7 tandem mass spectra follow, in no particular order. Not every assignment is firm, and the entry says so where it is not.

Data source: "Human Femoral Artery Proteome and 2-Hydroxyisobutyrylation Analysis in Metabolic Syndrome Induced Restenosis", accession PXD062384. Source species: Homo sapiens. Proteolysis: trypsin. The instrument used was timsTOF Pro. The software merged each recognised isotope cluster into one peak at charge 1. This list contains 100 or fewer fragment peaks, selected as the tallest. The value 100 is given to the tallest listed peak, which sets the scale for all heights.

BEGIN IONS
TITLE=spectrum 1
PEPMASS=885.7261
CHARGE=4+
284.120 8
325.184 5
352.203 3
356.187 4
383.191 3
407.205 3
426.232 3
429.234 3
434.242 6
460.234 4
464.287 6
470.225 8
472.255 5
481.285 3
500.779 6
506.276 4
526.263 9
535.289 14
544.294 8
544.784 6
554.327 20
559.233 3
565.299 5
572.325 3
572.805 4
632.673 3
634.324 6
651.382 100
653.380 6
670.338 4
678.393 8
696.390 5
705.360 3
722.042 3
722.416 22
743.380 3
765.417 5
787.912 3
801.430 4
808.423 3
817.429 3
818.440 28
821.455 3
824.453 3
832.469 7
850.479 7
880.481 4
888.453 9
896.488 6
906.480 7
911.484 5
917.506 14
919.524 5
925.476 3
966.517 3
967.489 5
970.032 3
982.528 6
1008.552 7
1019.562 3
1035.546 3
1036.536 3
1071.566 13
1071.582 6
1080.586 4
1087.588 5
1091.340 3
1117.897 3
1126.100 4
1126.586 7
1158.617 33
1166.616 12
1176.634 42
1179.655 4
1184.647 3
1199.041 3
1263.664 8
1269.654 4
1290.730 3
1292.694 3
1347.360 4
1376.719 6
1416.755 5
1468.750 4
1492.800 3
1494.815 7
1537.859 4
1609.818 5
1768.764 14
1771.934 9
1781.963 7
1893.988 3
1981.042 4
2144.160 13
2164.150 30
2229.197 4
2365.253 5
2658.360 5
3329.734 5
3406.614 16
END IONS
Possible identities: {"LPPGVDPAAVTSALSPEGVLSIQAAPASAQAPPPAAAK plus a sodium ion in place of a proton (+21.982 Da), site not determined": "40%"}
Measured neutral mass: 3538.875 Da
Peak identities: y7 at 651.382, b13 at 1176.634, b13-H2O at 1158.617, y23 at 2164.150, b9 at 818.440, y8 at 722.416, y6 at 554.327, b10 at 917.506, int. PASAQA at 526.263, y11 at 1008.552, y9 at 850.479, b5 at 464.287, int. PPPAA at 434.242, b15 at 1376.719, b12-H2O at 1087.588, y36 at 3329.734, y24^2+ at 1126.100, y19^2+ at 880.481, b21 at 1981.042, int. VDPA at 383.191, b20 at 1893.988

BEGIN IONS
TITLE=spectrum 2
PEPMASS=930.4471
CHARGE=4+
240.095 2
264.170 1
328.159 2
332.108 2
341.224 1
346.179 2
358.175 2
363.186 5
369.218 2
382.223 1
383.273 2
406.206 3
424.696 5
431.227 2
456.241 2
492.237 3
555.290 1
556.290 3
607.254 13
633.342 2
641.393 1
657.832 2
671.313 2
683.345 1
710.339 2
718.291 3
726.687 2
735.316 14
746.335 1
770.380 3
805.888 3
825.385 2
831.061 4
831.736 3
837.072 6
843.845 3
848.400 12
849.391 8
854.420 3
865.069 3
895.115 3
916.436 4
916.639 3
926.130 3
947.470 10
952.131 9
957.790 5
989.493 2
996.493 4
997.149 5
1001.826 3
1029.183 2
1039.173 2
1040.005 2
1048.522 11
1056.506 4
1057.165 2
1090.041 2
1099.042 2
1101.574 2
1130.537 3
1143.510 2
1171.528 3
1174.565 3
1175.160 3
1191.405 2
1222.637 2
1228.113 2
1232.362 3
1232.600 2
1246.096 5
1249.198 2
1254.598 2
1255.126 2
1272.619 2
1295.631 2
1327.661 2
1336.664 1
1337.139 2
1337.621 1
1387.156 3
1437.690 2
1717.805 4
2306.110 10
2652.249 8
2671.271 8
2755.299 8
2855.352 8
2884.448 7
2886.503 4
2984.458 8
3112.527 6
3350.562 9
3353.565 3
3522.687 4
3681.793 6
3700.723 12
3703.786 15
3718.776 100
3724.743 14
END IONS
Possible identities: {"TPGIWLLHC[+57.0215]HVTDHIHAGMETTYTVLQN[+0.9840]EDTK": "85%"}
Explained intensity: 47%; Cleavages seen: 12 of 31; Measured neutral mass: 3717.759 Da
Peak identities: precursor at 3718.776, y6 at 735.316, y5 at 607.254, y7 at 848.400, y9 at 1048.522, b20 at 2306.110, y8 at 947.470, y28 at 3350.562, b26 at 2984.458, b23 at 2671.271, b27 at 3112.527, y3 at 363.186, y7^2+ at 424.696, b25^3+ at 957.790, y6-NH3 at 718.291, y4 at 492.237, b11^2+ at 657.832, b22^2+ at 1254.598, b4 at 369.218, y20-H2O^2+ at 1143.510, b5 at 555.290

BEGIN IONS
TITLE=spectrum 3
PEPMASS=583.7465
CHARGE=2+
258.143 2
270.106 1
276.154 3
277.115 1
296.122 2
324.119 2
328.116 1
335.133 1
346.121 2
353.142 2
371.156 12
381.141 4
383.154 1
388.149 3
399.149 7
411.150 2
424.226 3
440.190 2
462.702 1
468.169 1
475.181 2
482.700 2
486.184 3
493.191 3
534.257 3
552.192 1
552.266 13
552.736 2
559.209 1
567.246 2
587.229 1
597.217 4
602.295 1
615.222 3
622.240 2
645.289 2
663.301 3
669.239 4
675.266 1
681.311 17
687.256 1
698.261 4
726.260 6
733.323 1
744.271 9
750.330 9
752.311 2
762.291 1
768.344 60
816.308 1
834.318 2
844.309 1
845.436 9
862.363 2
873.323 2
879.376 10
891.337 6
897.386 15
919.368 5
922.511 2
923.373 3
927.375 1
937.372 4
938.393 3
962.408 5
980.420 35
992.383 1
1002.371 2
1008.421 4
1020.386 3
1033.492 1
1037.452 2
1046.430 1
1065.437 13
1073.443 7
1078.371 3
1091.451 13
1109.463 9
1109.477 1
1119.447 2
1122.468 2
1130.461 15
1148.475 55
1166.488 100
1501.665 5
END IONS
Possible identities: {"GET[-18.0106]ESEEFEK": "85%"}
Explained intensity: 65%; Cleavages seen: 9 of 9; Measured neutral mass: 1165.478 Da
Peak identities: precursor at 1166.488, y6 at 768.344, y8 at 980.420, y5 at 681.311, y7 at 897.386, y9-H2O at 1091.451, y4 at 552.266, a4 at 371.156, y7-H2O at 879.376, b7 at 744.271, y9 at 1109.463, y6-H2O at 750.330, b4 at 399.149, b8 at 891.337, b7-H2O at 726.260, y8-H2O at 962.408, b6-H2O at 597.217, b4-H2O at 381.141, y2 at 276.154, y5-H2O at 663.301, b9 at 1020.386, b5 at 486.184, int. SEEF at 493.191, y4-H2O at 534.257, b6 at 615.222, y7-H2O^2+ at 440.190, b8-H2O at 873.323, y2-H2O at 258.143, b9-H2O at 1002.371, b5-H2O at 468.169, a6 at 587.229, b3 at 270.106, a9 at 992.383

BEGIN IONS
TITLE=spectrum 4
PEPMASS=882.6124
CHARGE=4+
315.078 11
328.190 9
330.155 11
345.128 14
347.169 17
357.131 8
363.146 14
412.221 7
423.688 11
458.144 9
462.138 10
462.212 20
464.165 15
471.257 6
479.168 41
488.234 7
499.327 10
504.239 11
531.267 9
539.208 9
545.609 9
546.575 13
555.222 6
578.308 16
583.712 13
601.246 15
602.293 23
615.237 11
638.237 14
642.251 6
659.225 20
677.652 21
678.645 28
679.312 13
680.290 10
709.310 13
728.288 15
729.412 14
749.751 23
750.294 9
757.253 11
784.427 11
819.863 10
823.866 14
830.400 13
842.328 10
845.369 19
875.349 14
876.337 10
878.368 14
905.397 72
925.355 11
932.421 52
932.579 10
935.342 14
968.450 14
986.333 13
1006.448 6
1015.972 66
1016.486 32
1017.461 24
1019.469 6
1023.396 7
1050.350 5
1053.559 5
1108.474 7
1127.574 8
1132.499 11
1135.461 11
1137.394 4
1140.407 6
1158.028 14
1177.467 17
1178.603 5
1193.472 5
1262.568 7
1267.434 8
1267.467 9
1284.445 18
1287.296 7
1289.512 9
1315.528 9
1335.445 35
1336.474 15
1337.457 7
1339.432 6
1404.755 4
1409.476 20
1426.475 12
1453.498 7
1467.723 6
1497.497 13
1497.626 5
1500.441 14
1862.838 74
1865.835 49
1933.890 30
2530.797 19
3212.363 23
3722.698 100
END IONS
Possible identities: {"GN[-17.0265]C[+57.0215]FC[+57.0215]YGHASEC[+57.0215]APAPGAPAHAEGMVHGAC[+57.0215]IC[+57.0215]K": "35%"}
Measured neutral mass: 3526.420 Da
Peak identities: y18 at 1862.838, y20^2+ at 1015.972, y19 at 1933.890, y20^3+ at 677.652, y7 at 845.369, precursor-NH3^4+ at 878.368, y15^3+ at 546.575, b13 at 1497.497, b12 at 1426.475, y10 at 1132.499, b3 at 315.078, b4 at 462.138, b9 at 1050.350, b10 at 1137.394

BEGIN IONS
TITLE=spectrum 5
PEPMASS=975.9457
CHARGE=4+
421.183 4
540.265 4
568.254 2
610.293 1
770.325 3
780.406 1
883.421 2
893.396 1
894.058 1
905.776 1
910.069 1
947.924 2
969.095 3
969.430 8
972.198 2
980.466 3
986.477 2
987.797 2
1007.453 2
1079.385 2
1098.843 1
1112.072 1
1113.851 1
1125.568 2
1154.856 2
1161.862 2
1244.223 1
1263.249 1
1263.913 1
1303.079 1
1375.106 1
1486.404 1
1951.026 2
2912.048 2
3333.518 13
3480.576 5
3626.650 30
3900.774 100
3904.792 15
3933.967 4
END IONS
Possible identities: {"LC[+57.0215]FFPFVEN[+0.9840]GHSESSGQTHLEGDTVQIIC[+57.0215]NTGYR": "40%"}
Measured neutral mass: 3899.754 Da
Peak identities: precursor at 3900.774, y30 at 3333.518, b26^3+ 13C at 969.430, y31 at 3480.576, b3 at 421.183, a4 at 540.265, y6 at 770.325, y17-NH3^2+ at 980.466, b26^3+ at 969.095, b4 at 568.254, y7 at 883.421, y5 at 610.293, y33^3+ at 1263.249, b24^3+ at 893.396

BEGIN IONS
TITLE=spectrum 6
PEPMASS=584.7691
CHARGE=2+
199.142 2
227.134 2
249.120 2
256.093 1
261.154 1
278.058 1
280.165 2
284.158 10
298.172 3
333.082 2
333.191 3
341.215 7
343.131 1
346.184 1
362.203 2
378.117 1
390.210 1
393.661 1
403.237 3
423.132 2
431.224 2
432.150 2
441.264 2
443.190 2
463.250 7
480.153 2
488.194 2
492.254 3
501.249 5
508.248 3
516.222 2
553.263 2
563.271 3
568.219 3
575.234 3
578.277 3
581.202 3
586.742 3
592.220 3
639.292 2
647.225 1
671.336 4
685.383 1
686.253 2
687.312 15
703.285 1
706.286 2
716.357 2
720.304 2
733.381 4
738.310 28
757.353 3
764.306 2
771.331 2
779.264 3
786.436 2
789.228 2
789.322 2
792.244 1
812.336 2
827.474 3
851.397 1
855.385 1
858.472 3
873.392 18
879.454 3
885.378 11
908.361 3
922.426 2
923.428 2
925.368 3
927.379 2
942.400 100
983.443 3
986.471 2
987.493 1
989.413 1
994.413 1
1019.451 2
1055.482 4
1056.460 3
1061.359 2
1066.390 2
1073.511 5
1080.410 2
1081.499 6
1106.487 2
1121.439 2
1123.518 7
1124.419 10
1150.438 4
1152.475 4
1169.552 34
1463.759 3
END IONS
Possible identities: {"[+26.0157]-SLGFC[+57.0215]DTTNK": "85%"}
Explained intensity: 42%; Cleavages seen: 8 of 9; Measured neutral mass: 1167.524 Da
Peak identities: y8 at 942.400, y6 at 738.310, y7 at 885.378, b3 at 284.158, y4 at 463.250, y9 at 1055.482, y8-NH3 at 925.368, y5 at 578.277, a2 at 199.142, b4 at 431.224, y7^2+ at 443.190, b6 at 706.286, int. GFC[+57.0215]D at 480.153, y3 at 362.203, int. FC[+57.0215]D at 423.132, y6-H2O at 720.304, b7-H2O at 789.322, y2 at 261.154

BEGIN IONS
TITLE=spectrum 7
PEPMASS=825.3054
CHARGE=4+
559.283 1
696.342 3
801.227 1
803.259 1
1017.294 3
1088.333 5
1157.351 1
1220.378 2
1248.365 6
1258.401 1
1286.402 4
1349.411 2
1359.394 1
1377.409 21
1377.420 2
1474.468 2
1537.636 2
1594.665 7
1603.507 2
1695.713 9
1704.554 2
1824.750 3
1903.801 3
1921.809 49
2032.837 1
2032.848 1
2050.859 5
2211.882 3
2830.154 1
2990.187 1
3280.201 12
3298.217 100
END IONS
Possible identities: {"C[+119.0041]SC[+57.0215]HGHSEAC[+57.0215]EPETGAC[+57.0215]QGC[+57.0215]QHHTEGPR": "35%"}
Measured neutral mass: 3297.192 Da
Peak identities: precursor at 3298.217, y17 at 1921.809, b11 at 1377.409, y15 at 1695.713, y14 at 1594.665, b10 at 1248.365, b9 at 1088.333, y18 at 2050.859, y16 at 1824.750, b8 at 1017.294, y17-H2O at 1903.801, y6 at 696.342, a11 at 1349.411, b14 at 1704.554, b13 at 1603.507, a10 at 1220.378, b12 at 1474.468, y13 at 1537.636, y5 at 559.283, y18-H2O at 2032.837, b11-H2O at 1359.394, b6 at 801.227